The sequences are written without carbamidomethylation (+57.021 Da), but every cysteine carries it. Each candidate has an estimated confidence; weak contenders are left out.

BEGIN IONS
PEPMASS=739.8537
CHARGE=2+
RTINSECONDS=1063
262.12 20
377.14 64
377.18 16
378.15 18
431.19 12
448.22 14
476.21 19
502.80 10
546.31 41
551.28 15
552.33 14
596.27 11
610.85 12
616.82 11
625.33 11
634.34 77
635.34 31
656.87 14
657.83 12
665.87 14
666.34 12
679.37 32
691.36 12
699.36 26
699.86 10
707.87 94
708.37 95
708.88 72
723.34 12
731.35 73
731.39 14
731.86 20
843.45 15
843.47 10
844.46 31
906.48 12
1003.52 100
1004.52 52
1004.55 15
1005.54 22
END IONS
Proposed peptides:
- NM[Oxidation]DVPNIKRNDF (0.99)
Mods: oxidation on M2 | Monoisotopic mass: 1477.6984 Da | Precursor mass error: -3.7 ppm | Bond coverage: 6 of 11 | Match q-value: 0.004 | Neutral mass: 1477.693 Da | Termini: one end was not made by the enzyme | Order not fixed by the main ion series: N1-M2, N6-I7, R9-F12
Peak annotations: b2 at 262.12, b3 at 377.14, a4 at 448.22, b4 at 476.21, y4 at 551.28, y5 at 679.37, y7 at 906.48, y8 at 1003.52, y8 isotope at 1004.52

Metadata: Origin (species): Homo sapiens. Retina homogenised, reduced/alkylated, in-solution digestion with trypsin, chymotrypsin or LysC+AspN; Evosep One C18 (30 samples/day), timsTOF Pro 2, positive mode dda-PASEF. The sample: material: neural retina; clinical group: healthy (no visual impairment). Protease: chymotrypsin. Spectra were acquired on timsTOF Pro 2. The fragment scans are low resolution (about ±0.5 m/z).